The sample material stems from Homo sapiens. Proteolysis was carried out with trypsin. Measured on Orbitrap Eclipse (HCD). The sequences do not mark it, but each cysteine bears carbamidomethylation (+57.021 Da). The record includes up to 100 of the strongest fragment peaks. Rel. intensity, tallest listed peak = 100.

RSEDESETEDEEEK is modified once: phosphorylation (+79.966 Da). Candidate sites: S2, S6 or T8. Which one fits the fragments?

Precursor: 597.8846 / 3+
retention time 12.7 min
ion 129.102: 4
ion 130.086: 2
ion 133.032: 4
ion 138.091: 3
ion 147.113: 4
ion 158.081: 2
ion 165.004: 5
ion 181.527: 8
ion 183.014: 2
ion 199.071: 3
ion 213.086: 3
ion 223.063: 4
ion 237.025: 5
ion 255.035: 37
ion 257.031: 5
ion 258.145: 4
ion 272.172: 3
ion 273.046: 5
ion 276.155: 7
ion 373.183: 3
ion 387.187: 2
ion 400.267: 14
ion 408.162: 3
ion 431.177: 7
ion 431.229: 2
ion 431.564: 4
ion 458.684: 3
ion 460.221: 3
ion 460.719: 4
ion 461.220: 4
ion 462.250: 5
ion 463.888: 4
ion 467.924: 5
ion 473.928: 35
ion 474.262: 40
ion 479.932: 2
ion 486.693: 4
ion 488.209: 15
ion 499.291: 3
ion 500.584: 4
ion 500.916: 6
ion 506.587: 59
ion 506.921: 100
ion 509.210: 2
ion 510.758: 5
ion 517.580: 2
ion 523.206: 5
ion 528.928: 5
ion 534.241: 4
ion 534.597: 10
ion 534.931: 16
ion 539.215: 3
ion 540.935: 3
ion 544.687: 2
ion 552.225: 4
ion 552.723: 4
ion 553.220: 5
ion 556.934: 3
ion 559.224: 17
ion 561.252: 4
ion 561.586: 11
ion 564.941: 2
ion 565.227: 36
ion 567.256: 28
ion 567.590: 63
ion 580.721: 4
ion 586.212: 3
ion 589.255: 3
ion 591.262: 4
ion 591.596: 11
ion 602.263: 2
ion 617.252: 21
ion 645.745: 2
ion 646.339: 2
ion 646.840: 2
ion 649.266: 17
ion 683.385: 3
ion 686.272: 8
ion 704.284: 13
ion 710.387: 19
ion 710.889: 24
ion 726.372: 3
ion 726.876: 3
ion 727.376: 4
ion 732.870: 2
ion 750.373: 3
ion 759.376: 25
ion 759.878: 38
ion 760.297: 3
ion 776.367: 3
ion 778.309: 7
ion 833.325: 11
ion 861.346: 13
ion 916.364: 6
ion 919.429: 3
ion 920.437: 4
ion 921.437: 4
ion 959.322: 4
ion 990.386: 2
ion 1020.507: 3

Ion(s) b6 at 704.284, b7 at 833.325 and y7 at 959.322: match for T8, no match for S6. On the basis of b4 at 488.209, b5 at 617.252 and b6 at 704.284, the site that fits is T8, not S2. The site turns out to be T8: RSEDESET[+79.9663]EDEEEK.

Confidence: 99%
Assignments: y1 147.113, y2 276.155, y4 534.241, y5 649.266, y6 778.309, y7 959.322, y8++ 544.687, b3 373.183, b4 488.209, b5 617.252, b6 704.284, b7 833.325, y1-H2O 129.102, y1-NH3 130.086, y2-H2O 258.145, y3-H2O 387.187, y6-H2O 760.297, y7-H3PO4 861.346, y7-H3PO4++ 431.177, y8-H3PO4 990.386, y9-H3PO4++ 539.215, b6-H2O 686.272, b7-H2O++ 408.162, b8-H3PO4 916.364, b8-H3PO4++ 458.684, b9-H3PO4++ 523.206, b10-H3PO4++ 580.721, a5 589.255, parent-H3PO4+++ 565.227